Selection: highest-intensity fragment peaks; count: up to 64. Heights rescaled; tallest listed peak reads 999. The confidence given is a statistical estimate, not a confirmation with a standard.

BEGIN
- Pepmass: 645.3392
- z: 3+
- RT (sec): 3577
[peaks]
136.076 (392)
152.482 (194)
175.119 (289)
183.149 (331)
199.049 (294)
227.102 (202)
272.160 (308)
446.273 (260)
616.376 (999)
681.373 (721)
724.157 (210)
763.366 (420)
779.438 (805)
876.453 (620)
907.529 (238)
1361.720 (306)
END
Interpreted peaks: y1 = 175.119 | y5 = 616.376 | y11 = 1361.720 | y11++ = 681.373
Possible identities:
#1 (-17.03)-QNISFRFFSAHLAKER (prob. 90%)
PTMs: cyclisation to pyroglutamate on the N-terminus | Elemental formula: C89H132N26O23 | Theoretical neutral mass: 1932.9959 Da | Cleavages seen: 3 of 15 | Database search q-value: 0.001 | Taxon: Aspergillus brasiliensis | Order not shown by the fragments: Q1-F5, R6-H11, L12-E15

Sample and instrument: Sample source (organism): Aspergillus brasiliensis CBS 101740. Shotgun proteomics compared Aspergillus brasiliensis conidia exposed to a high-fluence pulsed-light treatment (xenon lamp) with untreated conidia, to assess molecular alterations such as oxidative damage. Four biological replicates per condition, label-free. The protein sample was treated with trypsin for digestion. Recorded on Q Exactive HF.